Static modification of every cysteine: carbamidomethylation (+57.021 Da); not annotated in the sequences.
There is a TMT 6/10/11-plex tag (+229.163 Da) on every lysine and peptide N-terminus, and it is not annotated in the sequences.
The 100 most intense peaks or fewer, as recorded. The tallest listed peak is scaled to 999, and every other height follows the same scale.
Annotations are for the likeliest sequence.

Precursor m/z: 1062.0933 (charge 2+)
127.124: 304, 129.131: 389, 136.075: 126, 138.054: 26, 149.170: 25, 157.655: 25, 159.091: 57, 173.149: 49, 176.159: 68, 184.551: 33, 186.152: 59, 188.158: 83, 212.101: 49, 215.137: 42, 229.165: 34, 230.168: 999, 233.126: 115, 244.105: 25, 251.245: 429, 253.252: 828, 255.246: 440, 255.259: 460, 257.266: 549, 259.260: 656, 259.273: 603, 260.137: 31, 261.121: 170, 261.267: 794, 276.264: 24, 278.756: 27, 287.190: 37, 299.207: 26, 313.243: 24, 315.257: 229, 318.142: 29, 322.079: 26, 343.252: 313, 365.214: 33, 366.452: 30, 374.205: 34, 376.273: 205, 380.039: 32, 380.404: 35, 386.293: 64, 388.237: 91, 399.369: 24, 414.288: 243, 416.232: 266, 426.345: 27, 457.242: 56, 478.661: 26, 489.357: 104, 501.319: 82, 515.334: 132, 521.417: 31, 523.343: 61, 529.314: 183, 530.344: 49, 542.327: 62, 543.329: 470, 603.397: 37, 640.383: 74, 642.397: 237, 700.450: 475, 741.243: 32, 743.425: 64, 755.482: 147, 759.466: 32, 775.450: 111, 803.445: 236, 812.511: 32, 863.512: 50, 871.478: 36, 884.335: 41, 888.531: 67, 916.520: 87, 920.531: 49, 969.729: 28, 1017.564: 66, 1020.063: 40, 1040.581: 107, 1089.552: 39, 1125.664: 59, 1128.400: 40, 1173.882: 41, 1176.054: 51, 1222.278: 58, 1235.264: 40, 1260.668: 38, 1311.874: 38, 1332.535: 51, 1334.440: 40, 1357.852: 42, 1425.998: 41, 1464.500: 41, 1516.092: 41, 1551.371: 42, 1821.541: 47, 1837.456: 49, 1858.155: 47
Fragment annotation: [(127.12, "tag reporter"), (129.13, "tag reporter"), (136.08, "imm. Y"), (159.09, "imm. W"), (230.17, "cleaved tag"), (315.26, "a1"), (318.14, "int GYP"), (343.25, "b1"), (374.21, "int PYI"), (376.27, "y1"), (386.29, "a2"), (414.29, "b2"), (489.36, "y2"), (515.33, "a3"), (543.33, "b3"), (603.40, "y3"), (640.38, "b4"), (700.45, "y4"), (775.45, "a5"), (803.45, "b5"), (863.51, "y5"), (888.53, "a6"), (916.52, "b6"), (920.53, "y6"), (1017.56, "b7"), (1260.67, "b9")]
Likeliest peptide: IAEPYITWGYPNLK
Chance of being right: 99%
Other possibilities: none found
Molecular formula: C97[13C]8H157N19[15N]2O25
Error: -7.0 ppm
Matched intensity: 37%
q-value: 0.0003
Organism: Mytilus galloprovincialis
Neutral mass: 2122.172 Da
Order not fixed by the main ion series: none

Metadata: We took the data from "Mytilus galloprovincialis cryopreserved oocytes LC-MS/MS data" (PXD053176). The specimen is from Mytilus galloprovincialis. The sample: material: oocytes; multiplexed conditions: seawater control, DMSO 1.5 M, ethylene glycol 1.5 M, each cryoprotectant with flash freezing or monitored slow freezing; fraction: 7. For digestion, trypsin was used. Data were collected on LTQ Orbitrap Elite.